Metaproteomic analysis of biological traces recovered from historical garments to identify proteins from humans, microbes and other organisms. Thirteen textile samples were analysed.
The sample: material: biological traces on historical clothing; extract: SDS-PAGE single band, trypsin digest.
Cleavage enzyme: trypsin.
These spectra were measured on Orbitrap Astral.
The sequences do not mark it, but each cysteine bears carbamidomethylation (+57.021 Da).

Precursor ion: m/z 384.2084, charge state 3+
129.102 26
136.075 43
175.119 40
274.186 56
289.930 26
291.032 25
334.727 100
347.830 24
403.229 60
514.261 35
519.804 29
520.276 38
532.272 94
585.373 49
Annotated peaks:
| m/z | ion |
|---|---|
| 136.08 | Y immonium |
| 175.12 | y1 |
| 274.19 | y2 |
| 403.23 | y3 |
| 514.26 | y4-H2O |
| 520.28 | b4 |
| 532.27 | y4 |
Plausible peptides:
* YKEVVEEVR (99%)
Elemental formula: C51H83N13O17; Calculated mass: 1149.6030 Da; Error: +0.3 ppm; Explained intensity: 57%